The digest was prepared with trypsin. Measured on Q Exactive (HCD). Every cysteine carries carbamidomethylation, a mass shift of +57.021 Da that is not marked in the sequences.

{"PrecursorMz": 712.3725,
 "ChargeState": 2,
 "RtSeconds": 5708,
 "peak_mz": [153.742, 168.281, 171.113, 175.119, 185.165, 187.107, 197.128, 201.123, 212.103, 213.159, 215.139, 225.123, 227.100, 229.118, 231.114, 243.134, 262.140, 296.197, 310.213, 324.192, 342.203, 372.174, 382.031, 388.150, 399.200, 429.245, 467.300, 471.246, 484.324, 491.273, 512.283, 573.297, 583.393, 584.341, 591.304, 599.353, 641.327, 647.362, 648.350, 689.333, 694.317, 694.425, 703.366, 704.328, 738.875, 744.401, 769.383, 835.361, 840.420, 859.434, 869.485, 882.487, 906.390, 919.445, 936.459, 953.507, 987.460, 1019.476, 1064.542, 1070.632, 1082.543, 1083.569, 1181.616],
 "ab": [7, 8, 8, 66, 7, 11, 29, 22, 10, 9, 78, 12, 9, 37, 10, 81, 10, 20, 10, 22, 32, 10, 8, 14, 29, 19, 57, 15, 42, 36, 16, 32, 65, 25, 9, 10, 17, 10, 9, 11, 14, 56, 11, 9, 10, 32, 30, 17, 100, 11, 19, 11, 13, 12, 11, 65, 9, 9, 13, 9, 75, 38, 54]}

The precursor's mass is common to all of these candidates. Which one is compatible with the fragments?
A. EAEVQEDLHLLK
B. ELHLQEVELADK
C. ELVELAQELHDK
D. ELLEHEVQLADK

C. Totals of matched b and y ions: 0 for A, 4 for B, 13 for C and 4 for D.

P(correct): 99%
Peak labels: 262.140 is y2, 399.200 is y3, 512.283 is y4, 641.327 is y5, 769.383 is y6, 840.420 is y7, 953.507 is y8, 1082.543 is y9, 1181.616 is y10, 591.304 is y10²⁺, 243.134 is b2, 342.203 is b3, 471.246 is b4, 1064.542 is y9-H2O, 225.123 is b2-H2O, 324.192 is b3-H2O, 573.297 is b10-NH3²⁺, 215.139 is a2, 703.366 is parent-H2O²⁺, 185.165 is internal LV-CO, 201.123 is internal VE-CO, 213.159 is internal LV, 229.118 is internal VE